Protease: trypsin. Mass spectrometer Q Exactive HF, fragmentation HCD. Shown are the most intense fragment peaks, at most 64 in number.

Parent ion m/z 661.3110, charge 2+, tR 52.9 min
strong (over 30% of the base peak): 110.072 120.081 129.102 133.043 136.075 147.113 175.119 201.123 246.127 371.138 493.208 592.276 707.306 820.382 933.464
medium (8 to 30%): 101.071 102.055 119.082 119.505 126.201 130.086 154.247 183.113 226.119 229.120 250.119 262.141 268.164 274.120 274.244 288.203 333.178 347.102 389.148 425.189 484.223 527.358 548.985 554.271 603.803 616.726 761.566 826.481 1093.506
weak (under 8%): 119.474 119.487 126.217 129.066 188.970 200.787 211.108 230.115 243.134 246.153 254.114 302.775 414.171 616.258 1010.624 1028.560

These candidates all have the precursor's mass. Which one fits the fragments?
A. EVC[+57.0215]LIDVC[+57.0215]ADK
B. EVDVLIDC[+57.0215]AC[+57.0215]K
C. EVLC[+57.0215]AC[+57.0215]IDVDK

EVC[+57.0215]LIDVC[+57.0215]ADK, candidate A. The matched b and y ions number 11 for A, 3 for B and 5 for C.

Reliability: 99%
Annotation:
* 820.382 = y7
* 201.123 = a2
* 133.043 = Imm-C(cam)
* 371.138 = b3-H2O
* 707.306 = y6
* 246.127 = int(C[+57.0215]L-CO)
* 493.208 = y4
* 129.102 = y1-H2O
* 147.113 = y1
* 933.464 = y8
* 592.276 = y5
* 274.120 = int(C[+57.0215]L)
* 229.120 = b2
* 389.148 = b3
* 1093.506 = y9
* 262.141 = y2
* 102.055 = a1
* 484.223 = b4-H2O
* 333.178 = y3
* 347.102 = int(C[+57.0215]AD)
* 130.086 = y1-NH3
* 211.108 = b2-H2O